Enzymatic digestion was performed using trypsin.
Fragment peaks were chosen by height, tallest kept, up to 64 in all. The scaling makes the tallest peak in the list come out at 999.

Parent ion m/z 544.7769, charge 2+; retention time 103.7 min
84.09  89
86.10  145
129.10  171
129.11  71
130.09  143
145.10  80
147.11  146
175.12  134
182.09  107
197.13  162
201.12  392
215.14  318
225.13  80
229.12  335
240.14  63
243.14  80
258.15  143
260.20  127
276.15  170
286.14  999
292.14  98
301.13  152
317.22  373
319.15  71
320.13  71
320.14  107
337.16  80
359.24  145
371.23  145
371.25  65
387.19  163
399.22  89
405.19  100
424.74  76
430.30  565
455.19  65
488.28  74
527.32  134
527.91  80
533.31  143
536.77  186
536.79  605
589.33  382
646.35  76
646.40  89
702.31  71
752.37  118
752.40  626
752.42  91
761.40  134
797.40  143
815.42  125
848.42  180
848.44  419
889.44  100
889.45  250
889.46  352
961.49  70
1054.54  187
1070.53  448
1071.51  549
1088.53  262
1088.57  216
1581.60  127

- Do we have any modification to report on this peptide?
  No modifications to list.

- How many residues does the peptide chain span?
  It has 9 residues.

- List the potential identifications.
  * QAHYTEALR, probability 99%

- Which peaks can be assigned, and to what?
  m/z 175.12: y1
m/z 182.09: b2-18
m/z 292.14: b5-18(2+)
m/z 319.15: b3-18
m/z 320.13: b3-17
m/z 337.16: b3
m/z 359.24: y3
m/z 488.28: y4
m/z 589.33: y5
m/z 752.40: y6
m/z 889.45: y7

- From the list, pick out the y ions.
  y1, y3, y4, y5, y6 and y7.

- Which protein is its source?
  Uncharacterized protein (A0A6F8EWI3, Helicobacter pylori), residues 23 to 31.

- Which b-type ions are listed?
  b3.